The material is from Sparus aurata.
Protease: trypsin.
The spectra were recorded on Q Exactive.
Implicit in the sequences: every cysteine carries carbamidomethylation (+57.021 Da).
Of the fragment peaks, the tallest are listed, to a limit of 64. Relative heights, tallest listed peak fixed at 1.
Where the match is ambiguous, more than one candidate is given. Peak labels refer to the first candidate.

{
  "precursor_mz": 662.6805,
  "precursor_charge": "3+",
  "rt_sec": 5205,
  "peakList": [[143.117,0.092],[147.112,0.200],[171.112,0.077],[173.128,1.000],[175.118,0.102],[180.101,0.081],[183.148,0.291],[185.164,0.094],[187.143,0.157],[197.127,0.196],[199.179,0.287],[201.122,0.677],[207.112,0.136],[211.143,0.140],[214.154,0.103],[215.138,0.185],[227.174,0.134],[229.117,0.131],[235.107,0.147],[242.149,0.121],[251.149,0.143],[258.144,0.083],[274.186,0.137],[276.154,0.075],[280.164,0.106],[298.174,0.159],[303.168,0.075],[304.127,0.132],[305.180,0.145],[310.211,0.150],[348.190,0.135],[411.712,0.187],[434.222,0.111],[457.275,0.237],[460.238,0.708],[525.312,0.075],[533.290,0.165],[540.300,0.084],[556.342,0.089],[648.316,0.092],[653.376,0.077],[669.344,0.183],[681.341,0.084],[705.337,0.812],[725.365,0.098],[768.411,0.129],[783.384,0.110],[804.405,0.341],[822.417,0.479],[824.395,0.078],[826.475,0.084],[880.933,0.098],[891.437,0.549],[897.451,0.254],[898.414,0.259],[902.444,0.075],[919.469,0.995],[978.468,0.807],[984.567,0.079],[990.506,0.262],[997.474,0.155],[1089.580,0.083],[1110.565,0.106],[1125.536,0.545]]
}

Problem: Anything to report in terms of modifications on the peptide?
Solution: Modifications to report: none.

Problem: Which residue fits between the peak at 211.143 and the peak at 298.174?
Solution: The distance between the peaks is 87.031, which fits the residue mass of serine (S), 87.032.

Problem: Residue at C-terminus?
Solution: R (arginine).

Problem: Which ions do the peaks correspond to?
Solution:
- y(1), 175.118
- a(2), 183.148
- b(2), 211.143
- y(2), 274.186
- b(3)-18, 280.164
- b(3), 298.174
- y(7)^2+, 411.712
- y(8)^2+, 460.238
- b(5), 540.300
- b(6), 669.344
- y(6), 725.365
- b(7), 768.411
- y(7)-18, 804.405
- y(7), 822.417
- b(8), 897.451
- y(8)-17, 902.444
- y(8), 919.469
- y(9), 990.506
- y(10), 1089.580

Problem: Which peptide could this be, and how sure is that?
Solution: PLSIEEVEVAPPNAHEVR
Confidence: confident

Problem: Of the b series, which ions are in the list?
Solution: b2, b3, b5, b6, b7 and b8.

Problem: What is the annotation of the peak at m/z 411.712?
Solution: The ion y(7)^2+ gives the peak at m/z 411.712; it corresponds to the last 7 residues (PNAHEVR), charge 2+.

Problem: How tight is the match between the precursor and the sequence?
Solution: The mass error is -1.1 ppm, as the calculated m/z is 662.6812.